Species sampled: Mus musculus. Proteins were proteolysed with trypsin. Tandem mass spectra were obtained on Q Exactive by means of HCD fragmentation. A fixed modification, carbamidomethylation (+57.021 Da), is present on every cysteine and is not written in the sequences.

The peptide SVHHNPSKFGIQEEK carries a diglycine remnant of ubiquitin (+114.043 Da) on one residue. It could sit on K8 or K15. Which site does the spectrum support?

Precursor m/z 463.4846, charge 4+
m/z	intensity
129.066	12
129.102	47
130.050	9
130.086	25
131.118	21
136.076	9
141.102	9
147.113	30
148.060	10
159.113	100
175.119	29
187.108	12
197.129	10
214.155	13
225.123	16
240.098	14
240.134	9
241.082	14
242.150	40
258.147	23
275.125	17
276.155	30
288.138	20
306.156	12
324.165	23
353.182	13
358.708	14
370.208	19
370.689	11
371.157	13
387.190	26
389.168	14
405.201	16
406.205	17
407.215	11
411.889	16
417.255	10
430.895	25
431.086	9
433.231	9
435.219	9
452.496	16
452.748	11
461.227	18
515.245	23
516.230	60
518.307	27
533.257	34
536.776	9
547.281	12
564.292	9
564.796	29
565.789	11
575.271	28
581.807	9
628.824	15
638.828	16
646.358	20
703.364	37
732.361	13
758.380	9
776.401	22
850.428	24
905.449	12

The observation of y2 at 276.155, y4 at 533.257 and y6 at 703.364 is consistent with K8 and inconsistent with K15. SVHHNPSK[GG]FGIQEEK, modified at K8.

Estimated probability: 99%
What each peak is:
- y1, 147.113
- y2, 276.155
- y3, 405.201
- y4, 533.257
- y6, 703.364
- y7, 850.428
- y10²⁺, 638.828
- b2, 187.108
- b3, 324.165
- b4, 461.227
- b5, 575.271
- b5²⁺, 288.138
- y1-H2O, 129.102
- y1-NH3, 130.086
- y2-H2O, 258.147
- y3-H2O, 387.190
- y4-H2O, 515.245
- y4-NH3, 516.230
- b3-H2O, 306.156
- a2, 159.113
- a4, 433.231
- internal IQ-CO, 214.155
- internal IQ, 242.150
- internal HH, 275.125
- internal HHN, 389.168